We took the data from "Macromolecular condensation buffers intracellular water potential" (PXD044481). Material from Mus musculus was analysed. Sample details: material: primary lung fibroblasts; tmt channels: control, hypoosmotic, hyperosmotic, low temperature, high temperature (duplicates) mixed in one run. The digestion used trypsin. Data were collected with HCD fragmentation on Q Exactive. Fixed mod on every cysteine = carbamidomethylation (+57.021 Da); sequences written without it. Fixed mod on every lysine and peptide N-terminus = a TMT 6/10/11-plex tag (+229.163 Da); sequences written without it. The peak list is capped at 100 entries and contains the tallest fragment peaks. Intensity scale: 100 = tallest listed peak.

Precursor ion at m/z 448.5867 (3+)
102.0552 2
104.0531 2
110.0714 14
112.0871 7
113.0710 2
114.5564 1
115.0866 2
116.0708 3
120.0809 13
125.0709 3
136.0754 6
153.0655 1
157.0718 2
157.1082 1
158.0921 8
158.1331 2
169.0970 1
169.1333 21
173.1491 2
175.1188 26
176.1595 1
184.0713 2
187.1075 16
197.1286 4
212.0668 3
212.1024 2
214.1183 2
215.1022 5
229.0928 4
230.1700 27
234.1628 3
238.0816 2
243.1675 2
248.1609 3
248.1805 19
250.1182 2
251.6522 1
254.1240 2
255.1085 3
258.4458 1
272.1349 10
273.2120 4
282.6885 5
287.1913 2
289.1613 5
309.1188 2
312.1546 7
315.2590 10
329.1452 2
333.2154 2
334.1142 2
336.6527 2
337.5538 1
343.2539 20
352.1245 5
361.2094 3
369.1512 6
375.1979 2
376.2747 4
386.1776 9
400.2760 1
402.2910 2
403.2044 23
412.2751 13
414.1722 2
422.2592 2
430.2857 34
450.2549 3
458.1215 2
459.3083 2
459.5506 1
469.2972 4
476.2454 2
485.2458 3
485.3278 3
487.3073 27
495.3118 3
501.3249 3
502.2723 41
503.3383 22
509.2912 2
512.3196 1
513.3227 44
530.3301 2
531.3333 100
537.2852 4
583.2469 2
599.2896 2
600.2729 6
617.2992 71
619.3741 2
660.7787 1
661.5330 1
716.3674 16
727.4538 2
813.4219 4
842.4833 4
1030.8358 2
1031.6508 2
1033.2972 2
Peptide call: ISTPVDVNNR
Conf.: 99%
PTMs: only the fixed ones
Mass error: -1.9 ppm
Explained intensity: 72%
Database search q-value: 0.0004
Protein match: T-complex protein 1 subunit gamma (Cct3, P80318)
Residues: 140-149
Organism: Mus musculus
Measured neutral mass: 1342.738 Da
Stretches of unproven order: none
Assigned peaks: 175.1188 = y(1), 289.1613 = y(2), 403.2044 = y(3), 502.2723 = y(4), 617.2992 = y(5), 716.3674 = y(6), 813.4219 = y(7), 343.2539 = b(1), 430.2857 = b(2), 531.3333 = b(3), 727.4538 = b(5), 842.4833 = b(6), 157.1082 = y(1)-H2O, 158.0921 = y(1)-NH3, 272.1349 = y(2)-NH3, 386.1776 = y(3)-NH3, 485.2458 = y(4)-NH3, 599.2896 = y(5)-H2O, 600.2729 = y(5)-NH3, 412.2751 = b(2)-H2O, 513.3227 = b(3)-H2O, 315.2590 = a(1), 402.2910 = a(2), 503.3383 = a(3), 169.1333 = internal PV-CO, 187.1075 = internal VD-CO, 197.1286 = internal PV, 214.1183 = internal VN, 215.1022 = internal VD, 229.0928 = internal NN, 312.1546 = internal PVD, 329.1452 = internal DVN, 112.0871 = immonium R-NH3, 230.1700 = whole tag